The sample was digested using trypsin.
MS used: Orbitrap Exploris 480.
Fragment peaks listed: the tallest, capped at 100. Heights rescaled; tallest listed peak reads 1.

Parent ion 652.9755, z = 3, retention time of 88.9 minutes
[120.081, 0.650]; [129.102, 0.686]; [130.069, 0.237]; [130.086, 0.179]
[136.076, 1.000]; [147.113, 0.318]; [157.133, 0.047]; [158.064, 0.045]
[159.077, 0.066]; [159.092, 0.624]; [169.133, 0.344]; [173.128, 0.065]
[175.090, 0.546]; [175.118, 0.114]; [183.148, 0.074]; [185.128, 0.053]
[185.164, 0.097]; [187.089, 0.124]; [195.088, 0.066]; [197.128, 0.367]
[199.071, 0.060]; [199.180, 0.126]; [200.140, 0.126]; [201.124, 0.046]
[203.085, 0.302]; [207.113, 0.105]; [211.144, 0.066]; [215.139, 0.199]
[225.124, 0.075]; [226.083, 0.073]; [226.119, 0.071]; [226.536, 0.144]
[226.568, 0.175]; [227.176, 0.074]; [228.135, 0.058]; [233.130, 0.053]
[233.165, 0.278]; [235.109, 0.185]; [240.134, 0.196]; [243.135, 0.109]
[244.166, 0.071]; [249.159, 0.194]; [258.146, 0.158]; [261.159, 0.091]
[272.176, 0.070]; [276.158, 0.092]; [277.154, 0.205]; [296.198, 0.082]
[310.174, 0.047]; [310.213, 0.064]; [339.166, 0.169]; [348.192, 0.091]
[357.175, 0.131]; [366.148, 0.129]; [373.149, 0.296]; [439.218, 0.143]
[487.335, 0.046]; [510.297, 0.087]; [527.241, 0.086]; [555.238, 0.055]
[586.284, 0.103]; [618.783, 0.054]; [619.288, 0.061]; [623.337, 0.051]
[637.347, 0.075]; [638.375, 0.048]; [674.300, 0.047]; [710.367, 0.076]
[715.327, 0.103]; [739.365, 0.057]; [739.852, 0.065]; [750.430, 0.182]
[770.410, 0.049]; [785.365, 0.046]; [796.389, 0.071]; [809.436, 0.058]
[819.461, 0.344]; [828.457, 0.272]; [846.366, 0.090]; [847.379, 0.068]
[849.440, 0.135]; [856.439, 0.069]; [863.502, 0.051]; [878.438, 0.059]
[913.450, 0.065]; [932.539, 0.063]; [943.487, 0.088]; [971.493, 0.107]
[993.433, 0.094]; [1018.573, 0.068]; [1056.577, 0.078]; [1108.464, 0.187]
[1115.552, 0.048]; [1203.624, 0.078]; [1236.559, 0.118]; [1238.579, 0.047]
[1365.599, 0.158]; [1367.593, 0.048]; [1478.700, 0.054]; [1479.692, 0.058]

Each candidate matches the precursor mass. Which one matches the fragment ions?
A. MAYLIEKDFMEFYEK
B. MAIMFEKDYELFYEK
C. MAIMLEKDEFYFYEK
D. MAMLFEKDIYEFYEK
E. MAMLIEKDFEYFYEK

Best fit: A
Matched ions (b and y): 18 for A, 6 for B, 6 for C, 7 for D and 6 for E.

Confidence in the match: 99%
Fragment annotation:
| m/z | ion |
|---|---|
| 120.081 | imm(F) |
| 129.102 | y1-H2O |
| 130.069 | y2-NH3²⁺ |
| 130.086 | y1-NH3 |
| 136.076 | imm(Y) |
| 147.113 | y1 |
| 175.090 | a2 |
| 203.085 | b2 |
| 258.146 | y2-H2O |
| 276.158 | y2 |
| 348.192 | AYL internal |
| 366.148 | b3 |
| 439.218 | y3 |
| 586.284 | y4 |
| 618.783 | y9²⁺ |
| 619.288 | y9²⁺+i |
| 674.300 | y10-H2O²⁺ |
| 715.327 | y5 |
| 739.852 | y11²⁺ |
| 796.389 | y12²⁺ |
| 846.366 | y6 |
| 849.440 | b7 |
| 913.450 | y14²⁺ |
| 993.433 | y7 |
| 1108.464 | y8 |
| 1236.559 | y9 |
| 1365.599 | y10 |
| 1478.700 | y11 |
| 1479.692 | y11+i |